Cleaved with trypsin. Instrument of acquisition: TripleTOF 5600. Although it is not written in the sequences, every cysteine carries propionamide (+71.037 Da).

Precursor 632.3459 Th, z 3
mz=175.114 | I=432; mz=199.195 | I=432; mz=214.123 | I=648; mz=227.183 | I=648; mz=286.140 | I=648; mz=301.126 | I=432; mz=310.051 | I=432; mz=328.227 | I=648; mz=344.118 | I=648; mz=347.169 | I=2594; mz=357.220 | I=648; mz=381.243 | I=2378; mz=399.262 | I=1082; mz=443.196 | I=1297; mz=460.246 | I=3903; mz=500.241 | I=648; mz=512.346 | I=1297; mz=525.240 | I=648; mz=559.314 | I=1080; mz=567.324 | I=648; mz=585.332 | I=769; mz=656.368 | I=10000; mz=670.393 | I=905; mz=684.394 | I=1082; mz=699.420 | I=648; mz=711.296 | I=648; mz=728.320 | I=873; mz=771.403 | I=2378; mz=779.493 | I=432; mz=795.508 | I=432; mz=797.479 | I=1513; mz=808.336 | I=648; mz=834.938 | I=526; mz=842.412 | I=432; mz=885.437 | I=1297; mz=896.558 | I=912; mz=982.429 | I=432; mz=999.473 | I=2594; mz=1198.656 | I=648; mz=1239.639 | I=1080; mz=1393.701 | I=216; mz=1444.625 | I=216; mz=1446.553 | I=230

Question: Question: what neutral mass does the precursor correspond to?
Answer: Subtract 1.00728 from the m/z and multiply the result by 3: 1894.016 Da.

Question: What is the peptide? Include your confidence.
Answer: LITAIGEVVNNDPVIGDR
Confidence: 0.99

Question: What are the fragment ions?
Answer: 286.140: internal GEV, 328.227: b3, 347.169: y3, 381.243: b4-H2O, 399.262: b4, 460.246: y4, 500.241: y9^2, 512.346: b5, 559.314: y5, 656.368: y6, 771.403: y7, 797.479: b8, 834.938: y16^2, 885.437: y8, 896.558: b9, 999.473: y9, 1239.639: b12

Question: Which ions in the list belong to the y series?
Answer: y3, y4, y5, y6, y7, y8, y9 and y16.